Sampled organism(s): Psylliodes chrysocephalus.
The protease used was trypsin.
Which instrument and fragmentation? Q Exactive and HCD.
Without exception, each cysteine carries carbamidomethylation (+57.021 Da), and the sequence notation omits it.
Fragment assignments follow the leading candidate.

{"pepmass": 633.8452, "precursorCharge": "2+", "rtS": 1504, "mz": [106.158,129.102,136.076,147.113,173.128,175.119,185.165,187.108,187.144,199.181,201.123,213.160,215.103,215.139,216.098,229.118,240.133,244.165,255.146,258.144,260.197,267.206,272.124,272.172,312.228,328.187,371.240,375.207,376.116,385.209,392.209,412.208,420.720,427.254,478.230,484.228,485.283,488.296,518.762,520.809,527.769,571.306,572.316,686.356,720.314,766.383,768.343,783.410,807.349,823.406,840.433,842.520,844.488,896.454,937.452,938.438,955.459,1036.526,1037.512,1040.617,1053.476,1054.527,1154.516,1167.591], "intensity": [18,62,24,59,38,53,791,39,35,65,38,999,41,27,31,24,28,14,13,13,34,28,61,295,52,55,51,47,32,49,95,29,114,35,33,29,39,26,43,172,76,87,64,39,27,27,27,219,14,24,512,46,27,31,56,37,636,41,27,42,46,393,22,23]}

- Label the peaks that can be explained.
  y1 at 175.119, a2 at 185.165, internal VD-CO at 187.108, b2 at 213.160, internal VD at 215.103, y2-NH3 at 255.146, internal VDG at 272.124, y2 at 272.172, b3 at 312.228, internal LVD at 328.187, y3 at 371.240, internal LVDG at 385.209, y7++ at 392.209, y8-NH3++ at 412.208, y8++ at 420.720, b4 at 427.254, y9++ at 478.230, y4 at 485.283, y10-H2O++ at 518.762, y10++ at 527.769, y5 at 572.316, y6 at 686.356, y7-NH3 at 766.383, y7 at 783.410, y8-NH3 at 823.406, y8 at 840.433, b9 at 896.454, y9-H2O at 937.452, y9-NH3 at 938.438, y9 at 955.459, y10-H2O at 1036.526, y10 at 1054.527

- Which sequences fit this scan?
  VLVDGPNSNVPR
Confidence: very strong

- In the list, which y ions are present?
  y1, y2, y3, y4, y5, y6, y7, y8, y9 and y10.

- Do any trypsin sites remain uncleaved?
  No site was missed.

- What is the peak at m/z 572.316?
  The signal at m/z 572.316 corresponds to y5, namely the last 5 residues (SNVPR), charge 1+.